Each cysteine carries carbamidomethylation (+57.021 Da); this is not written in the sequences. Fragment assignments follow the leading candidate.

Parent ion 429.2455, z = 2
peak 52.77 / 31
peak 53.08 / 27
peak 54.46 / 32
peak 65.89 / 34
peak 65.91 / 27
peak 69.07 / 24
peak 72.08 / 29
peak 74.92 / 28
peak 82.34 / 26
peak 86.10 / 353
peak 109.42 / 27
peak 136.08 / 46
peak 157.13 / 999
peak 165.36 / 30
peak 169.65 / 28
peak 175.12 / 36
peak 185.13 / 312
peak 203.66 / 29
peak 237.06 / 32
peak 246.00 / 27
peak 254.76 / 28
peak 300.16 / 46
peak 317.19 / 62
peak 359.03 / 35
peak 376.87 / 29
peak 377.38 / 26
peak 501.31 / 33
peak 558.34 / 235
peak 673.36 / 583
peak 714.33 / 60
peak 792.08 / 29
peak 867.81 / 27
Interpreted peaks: immonium L/I (86.10); a2 (157.13); y1 (175.12); b2 (185.13); b3 (300.16); y3 (317.19); y5 (501.31); y6 (558.34); y7 (673.36)
Ranking:
1. AIDGALAAR (99%)
Modified residues: none | Elemental formula: C36H64N12O12 | Theoretical neutral mass: 856.4767 Da | Mass error: -0.3 ppm | Explained intensity: 79% | Backbone bonds with an ion: 5 of 8 | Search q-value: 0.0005 | Observed mass: 856.476 Da | Stretches of unproven order: A1-I2, A5-L6

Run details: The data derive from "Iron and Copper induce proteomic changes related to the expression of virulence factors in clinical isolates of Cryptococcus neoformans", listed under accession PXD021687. Biological source: Cryptococcus neoformans VNI. Digestion was done with trypsin. Instrument = Q Exactive HF.